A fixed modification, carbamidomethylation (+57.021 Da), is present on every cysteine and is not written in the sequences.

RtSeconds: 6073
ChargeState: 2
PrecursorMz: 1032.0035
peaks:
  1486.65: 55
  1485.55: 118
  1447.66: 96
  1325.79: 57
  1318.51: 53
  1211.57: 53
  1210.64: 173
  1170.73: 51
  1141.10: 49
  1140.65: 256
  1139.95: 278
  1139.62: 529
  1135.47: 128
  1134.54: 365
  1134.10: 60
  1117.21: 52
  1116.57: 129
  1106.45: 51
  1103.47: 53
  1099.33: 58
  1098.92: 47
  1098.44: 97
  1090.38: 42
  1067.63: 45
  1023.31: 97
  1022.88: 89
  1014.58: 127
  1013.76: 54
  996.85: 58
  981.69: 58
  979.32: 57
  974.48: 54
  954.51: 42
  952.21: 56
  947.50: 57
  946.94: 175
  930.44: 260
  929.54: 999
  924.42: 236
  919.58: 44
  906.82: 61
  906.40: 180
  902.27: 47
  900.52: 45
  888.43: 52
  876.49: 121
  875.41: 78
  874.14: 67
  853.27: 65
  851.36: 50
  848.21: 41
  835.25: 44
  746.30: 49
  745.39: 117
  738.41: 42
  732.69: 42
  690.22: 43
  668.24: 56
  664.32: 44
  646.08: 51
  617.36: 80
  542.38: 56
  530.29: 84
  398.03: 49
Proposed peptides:
* LFTTDCDAPLPSGASLLER, firm
Mods: only the fixed ones; Theoretical neutral mass: 2062.0041 Da; Precursor mass error: -5.6 ppm; Explained intensity: 58%; Backbone bonds with an ion: 9 of 18; Source protein: Uncharacterized protein (AB1Y20_006253, A0AB34J4P2); Precursor neutral mass: 2061.992 Da
Peak identities: 530.29 y4; 617.36 y5; 738.41 b6; 745.39 y7; 746.30 y7 M+1; 835.25 b7-18; 851.36 y16(2+); 853.27 b7; 906.40 b8-18; 924.42 b8; 929.54 y9; 930.44 y9 M+1; 1023.31 parent-18(2+); 1106.45 a10; 1116.57 b10-18; 1134.54 b10; 1135.47 b10 M+1; 1139.62 y11; 1210.64 y12; 1211.57 y12 M+1; 1318.51 b12; 1325.79 y13; 1485.55 y14; 1486.65 y14 M+1

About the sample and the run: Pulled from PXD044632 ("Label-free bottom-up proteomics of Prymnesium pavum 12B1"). Species of origin: Prymnesium parvum. Conditions of this sample: strain: 12B1; material: lyophilized cell pellet; extract: tryptic peptides (urea/SDS lysate). Digest: trypsin. The mass spectrometer used was Orbitrap Fusion, with CID as the fragmentation method. Fragment tolerance: 0.5 m/z.